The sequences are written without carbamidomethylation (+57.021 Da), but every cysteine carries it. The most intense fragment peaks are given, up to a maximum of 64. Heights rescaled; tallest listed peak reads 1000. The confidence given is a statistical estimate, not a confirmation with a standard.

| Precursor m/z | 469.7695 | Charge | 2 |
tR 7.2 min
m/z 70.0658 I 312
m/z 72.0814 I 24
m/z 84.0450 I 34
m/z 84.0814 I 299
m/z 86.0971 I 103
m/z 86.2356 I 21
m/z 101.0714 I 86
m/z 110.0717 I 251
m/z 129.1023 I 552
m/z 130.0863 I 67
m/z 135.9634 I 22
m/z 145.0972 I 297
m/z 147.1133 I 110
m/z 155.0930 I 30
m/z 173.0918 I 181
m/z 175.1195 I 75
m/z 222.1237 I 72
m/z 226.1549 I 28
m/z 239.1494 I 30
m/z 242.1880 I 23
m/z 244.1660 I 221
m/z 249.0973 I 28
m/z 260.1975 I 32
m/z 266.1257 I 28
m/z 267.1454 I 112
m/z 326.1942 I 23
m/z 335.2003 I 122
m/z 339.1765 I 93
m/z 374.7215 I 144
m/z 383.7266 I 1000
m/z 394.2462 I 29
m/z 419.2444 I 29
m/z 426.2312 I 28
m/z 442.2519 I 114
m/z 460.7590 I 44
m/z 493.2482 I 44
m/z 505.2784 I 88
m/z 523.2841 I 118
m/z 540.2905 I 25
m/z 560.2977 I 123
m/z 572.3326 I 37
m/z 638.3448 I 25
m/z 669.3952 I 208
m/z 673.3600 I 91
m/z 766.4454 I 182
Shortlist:
- TAPPAKEPK: firm, 99%
Mods: none | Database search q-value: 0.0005
Explained peaks:
  70.07 immonium P
  84.05 immonium E-H2O
  84.08 immonium K-NH3
  129.10 y1-H2O+
  130.09 y1-NH3+
  145.10 a2+
  147.11 y1+
  173.09 b2+
  226.15 y2-H2O+
  244.17 y2+
  326.19 y6-H2O++
  335.20 y6++
  374.72 y7-H2O++
  383.73 y7++
  394.25 internal PPAK
  419.24 y8++
  460.76 precursor-H2O++
  523.28 internal PPAKE
  669.40 y6+
  766.45 y7+

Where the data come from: This one is from Nasonia vitripennis. Proteomic profiling of heads, legs and testes of Nasonia vitripennis males across four successive pupal stages (white, red-eyed white, bicolor, black nymph), with a focus on testis differentiation. Each tissue and stage was sampled as three independent pools of 64 wasps. Peptides were produced with trypsin as the protease. Instrument used: Q Exactive HF.